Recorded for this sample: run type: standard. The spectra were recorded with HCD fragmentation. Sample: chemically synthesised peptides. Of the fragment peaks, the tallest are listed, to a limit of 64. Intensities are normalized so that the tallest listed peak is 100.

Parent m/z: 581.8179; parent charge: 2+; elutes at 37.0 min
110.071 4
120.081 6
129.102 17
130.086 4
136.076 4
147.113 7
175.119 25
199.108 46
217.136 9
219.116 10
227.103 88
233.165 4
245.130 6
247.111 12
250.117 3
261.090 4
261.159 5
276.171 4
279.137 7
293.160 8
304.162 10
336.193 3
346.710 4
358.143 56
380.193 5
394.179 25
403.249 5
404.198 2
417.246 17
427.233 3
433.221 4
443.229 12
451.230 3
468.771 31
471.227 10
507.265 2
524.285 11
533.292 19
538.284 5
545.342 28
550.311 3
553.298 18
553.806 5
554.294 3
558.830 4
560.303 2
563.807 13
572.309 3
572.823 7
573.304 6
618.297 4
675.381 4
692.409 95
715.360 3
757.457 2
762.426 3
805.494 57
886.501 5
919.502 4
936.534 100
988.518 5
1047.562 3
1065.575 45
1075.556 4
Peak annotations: 936.534 y7, 692.409 y5, 227.103 b2, 805.494 y6, 358.143 b3, 199.108 a2, 1065.575 y8, 468.771 y7^2+, 545.342 y4, 175.119 y1, 533.292 y8^2+, 417.246 y3, 443.229 a4, 524.285 y8-H2O^2+, 304.162 y2, 471.227 b4, 217.136 internal-MI-CO, 120.081 immonium F, 573.304 parent-NH3^2+, 245.130 internal-MI, 261.159 internal-IF, 988.518 b8, 403.249 y6^2+, 618.297 b5, 919.502 y7-NH3, 675.381 y5-NH3, 346.710 y5^2+, 261.090 internal-EM, 276.171 internal-FK, 233.165 internal-IF-CO, 1047.562 y8-H2O
Top candidate: PEMIFKLER (confidence 0.99)
PTMs: none
Explained intensity: 78%
Bonds covered: 8 of 8
Measured neutral mass: 1161.621 Da
Stretches of unproven order: none